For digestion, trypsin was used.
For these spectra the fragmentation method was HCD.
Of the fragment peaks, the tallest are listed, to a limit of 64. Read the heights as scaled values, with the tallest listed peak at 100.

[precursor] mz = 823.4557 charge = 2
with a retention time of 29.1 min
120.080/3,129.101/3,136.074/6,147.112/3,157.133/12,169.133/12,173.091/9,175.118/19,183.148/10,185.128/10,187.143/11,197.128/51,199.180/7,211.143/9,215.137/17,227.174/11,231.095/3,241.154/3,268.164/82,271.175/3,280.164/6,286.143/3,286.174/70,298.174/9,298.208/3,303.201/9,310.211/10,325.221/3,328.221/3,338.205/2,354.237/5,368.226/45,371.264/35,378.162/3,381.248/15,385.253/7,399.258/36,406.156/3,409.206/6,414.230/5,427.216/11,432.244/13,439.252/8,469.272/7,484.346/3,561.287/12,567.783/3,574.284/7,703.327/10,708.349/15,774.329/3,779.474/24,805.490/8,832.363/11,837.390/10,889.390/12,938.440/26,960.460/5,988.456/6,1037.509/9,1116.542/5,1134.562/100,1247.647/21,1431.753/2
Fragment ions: {"Imm-F": 120.080, "y1-H2O": 129.101, "y1": 147.112, "int. AI-CO": 157.133, "int. TA": 173.091, "int. LP-CO": 183.148, "int. AI": 185.128, "a2": 187.143, "b2-H2O": 197.128, "int. IL-CO": 199.180, "int. LP": 211.143, "b2": 215.137, "int. IL": 227.174, "int. TE": 231.095, "b3-H2O": 268.164, "int. PVT-H2O": 280.164, "b3": 286.174, "int. PVT": 298.174, "int. AIL": 298.208, "y3": 303.201, "int. LPV": 310.211, "a4": 371.264, "int. TEF": 378.162, "b4-H2O": 381.248, "b4": 399.258, "int. EFE": 406.156, "y4-H2O": 414.230, "int. PVTE": 427.216, "y4": 432.244, "y5": 561.287, "y10++": 567.783, "int. PVTEF": 574.284, "int. PVTEFE": 703.327, "y6": 708.349, "y7": 837.390, "y8": 938.440, "y9": 1037.509, "y10-H2O": 1116.542, "y10": 1134.562, "y11": 1247.647, "y13": 1431.753}
Peptide call: ITAILPVTEFEEGVK
Probability correct: 99%
Other candidates: none found
Mods: none
Elemental formula: C76H124N16O24
Intensity explained: 77%
Cleavages seen: 12 of 14
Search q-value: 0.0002
Measured neutral mass: 1644.897 Da
Order not fixed by the main ion series: I1-T2, G13-V14